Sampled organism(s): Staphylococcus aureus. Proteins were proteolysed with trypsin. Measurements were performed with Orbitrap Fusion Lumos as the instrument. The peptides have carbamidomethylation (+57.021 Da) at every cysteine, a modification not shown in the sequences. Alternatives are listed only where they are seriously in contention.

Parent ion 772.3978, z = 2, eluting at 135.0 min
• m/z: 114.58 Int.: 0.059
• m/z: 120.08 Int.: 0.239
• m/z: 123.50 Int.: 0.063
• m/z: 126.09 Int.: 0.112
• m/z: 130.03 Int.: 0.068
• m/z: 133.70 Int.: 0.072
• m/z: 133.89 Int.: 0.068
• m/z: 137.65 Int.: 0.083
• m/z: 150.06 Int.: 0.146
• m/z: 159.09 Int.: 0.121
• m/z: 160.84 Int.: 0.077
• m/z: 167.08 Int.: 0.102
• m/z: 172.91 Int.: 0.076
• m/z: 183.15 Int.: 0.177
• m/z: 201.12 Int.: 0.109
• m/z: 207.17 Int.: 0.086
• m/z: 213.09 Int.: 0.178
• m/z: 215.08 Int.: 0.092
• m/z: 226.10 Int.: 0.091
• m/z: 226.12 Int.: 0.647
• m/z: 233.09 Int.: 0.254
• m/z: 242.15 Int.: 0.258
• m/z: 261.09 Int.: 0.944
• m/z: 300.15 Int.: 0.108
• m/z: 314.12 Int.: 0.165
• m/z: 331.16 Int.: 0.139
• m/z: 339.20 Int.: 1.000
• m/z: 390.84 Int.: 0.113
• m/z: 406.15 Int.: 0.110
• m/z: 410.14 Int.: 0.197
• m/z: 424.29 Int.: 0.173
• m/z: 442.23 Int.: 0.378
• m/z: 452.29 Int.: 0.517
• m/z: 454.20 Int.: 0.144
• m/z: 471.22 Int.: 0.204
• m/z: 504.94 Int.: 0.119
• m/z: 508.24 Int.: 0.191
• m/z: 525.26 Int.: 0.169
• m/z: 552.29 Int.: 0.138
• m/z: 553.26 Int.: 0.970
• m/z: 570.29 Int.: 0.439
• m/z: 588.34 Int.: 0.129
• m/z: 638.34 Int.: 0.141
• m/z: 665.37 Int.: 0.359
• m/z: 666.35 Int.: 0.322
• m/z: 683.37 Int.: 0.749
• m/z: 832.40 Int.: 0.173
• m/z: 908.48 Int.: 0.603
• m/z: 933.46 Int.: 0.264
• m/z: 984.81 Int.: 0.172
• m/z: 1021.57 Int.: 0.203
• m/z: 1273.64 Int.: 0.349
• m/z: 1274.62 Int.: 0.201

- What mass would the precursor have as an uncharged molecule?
  It comes to 1542.781 Da, via (m/z − 1.00728) × 2.

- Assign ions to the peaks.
  y1 +M = 150.06, y3 +ME = 410.14, b2 +QI = 242.15, b4 +DN = 471.22, b5 +V = 570.29, b6 +I = 683.37, b8 +PQ = 908.48, b9 +L = 1021.57, y2-H2O = 261.09, b4-NH3 = 454.20, b5-H2O = 552.29, b5-NH3 = 553.26, b6-H2O = 665.37, b6-NH3 = 666.35, int(PQ) = 226.12, int(IPQ) = 339.20, int(IDNV) = 442.23, int(IPQL) = 452.29

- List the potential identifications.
  QIDNVIPQLIMEM, near certain

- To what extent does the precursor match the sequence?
  Calculation gives m/z 772.3966, hence an error of +1.6 ppm.

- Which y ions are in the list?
  y1 and y3.

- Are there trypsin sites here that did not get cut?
  Zero.